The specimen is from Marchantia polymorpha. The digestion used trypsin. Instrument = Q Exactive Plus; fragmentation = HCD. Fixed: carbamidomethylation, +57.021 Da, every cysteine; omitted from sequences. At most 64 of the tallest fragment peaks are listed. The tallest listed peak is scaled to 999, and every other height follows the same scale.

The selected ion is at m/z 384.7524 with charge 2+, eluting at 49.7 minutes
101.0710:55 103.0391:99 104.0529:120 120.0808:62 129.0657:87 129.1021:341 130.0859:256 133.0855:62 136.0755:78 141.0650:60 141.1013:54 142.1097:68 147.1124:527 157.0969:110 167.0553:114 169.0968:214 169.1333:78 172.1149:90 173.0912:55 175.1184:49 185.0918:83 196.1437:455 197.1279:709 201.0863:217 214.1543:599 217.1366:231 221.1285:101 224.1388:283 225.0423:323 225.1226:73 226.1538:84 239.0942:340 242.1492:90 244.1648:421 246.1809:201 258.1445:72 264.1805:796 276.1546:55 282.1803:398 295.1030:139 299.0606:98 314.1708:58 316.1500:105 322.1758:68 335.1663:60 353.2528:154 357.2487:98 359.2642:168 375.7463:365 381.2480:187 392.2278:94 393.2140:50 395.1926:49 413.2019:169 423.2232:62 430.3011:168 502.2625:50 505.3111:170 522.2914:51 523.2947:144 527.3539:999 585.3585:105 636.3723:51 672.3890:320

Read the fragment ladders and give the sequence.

Precursor at m/z 384.7524 and 2+, hence neutral mass 767.490 Da.

y ions in order from the C-terminus, measured from water plus a proton (19.018):
y1 147.1124: +128.0946 = K
y2 246.1809: +99.0685 = V
y3 359.2642: +113.0833 = L/I
y4 430.3011: +71.0369 = A
y5 527.3539: +97.0528 = P
What remains between the final y ion and the whole peptide (MH+)? 241.14 = a gap that fits L/I + Q (order open)

What the steps support is <241.14>PALVK; they leave the rest open. Leu and Ile weigh the same, so both are written L.

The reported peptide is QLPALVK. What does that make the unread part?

QL accounts for the 241.14 gap (calc. 241.143).
The whole peptide comes to 767.491 Da, against 767.490 measured.

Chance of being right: 99%
Peak annotations: 101.0710 [a1]; 129.1021 [y1-H2O]; 130.0859 [y1-NH3]; 141.1013 [PA-CO internal]; 147.1124 [y1]; 169.0968 [PA internal]; 214.1543 [a2]; 224.1388 [b2-H2O]; 225.1226 [b2-NH3]; 242.1492 [b2]; 246.1809 [y2]; 264.1805 [y5++]; 282.1803 [LPA internal]; 322.1758 [b3-NH3]; 359.2642 [y3]; 375.7463 [prec-H2O++]; 381.2480 [PALV internal]; 392.2278 [b4-H2O]; 393.2140 [b4-NH3]; 430.3011 [y4]; 505.3111 [b5-H2O]; 527.3539 [y5]